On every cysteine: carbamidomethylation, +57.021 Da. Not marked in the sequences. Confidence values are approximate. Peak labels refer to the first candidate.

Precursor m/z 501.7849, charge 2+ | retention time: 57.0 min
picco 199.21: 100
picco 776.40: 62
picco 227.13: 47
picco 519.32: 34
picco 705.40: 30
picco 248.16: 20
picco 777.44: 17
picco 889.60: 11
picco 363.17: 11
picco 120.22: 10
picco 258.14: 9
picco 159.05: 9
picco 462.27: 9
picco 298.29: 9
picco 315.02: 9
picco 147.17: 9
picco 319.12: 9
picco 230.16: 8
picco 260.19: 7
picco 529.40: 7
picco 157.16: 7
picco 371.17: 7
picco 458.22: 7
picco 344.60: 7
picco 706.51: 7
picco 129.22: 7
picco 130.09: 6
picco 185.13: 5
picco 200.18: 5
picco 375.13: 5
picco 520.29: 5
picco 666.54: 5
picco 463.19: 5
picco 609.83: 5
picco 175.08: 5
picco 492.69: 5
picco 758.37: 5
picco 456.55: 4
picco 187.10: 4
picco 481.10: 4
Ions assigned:
147.17 → y1 +K
248.16 → y2 +T
363.17 → y3 +D
462.27 → y4 +V
519.32 → y5 +G
260.19 → y5++
705.40 → y6 +W
776.40 → y7 +A
889.60 → y8 +L
227.13 → b2 +LL
298.29 → b3 +A
129.22 → y1-H2O
230.16 → y2-H2O
758.37 → y7-H2O
199.21 → a2
159.05 → W immonium
520.29 → y5 13C
706.51 → y6 13C
777.44 → y7 13C
Plausible peptides:
* LLAWGVDTK | 0.99
Elemental formula: C47H75N11O13
Intensity explained: 76%
Measured neutral mass: 1001.555 Da
Order not fixed by the main ion series: none

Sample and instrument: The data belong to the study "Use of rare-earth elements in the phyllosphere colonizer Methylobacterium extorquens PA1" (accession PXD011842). The sample was obtained from Methylorubrum extorquens PA1. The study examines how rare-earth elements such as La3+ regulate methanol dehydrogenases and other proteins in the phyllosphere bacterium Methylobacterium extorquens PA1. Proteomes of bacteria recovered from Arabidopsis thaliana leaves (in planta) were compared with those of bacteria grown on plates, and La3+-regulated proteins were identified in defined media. The sample: strain: PA1; material: bacterial cells; setting: in planta (Arabidopsis thaliana phyllosphere). Proteolysis was carried out with trypsin. The fragmentation method was HCD, and the measurements were made on Orbitrap Fusion. Expect fragment mass errors of up to 0.5 m/z.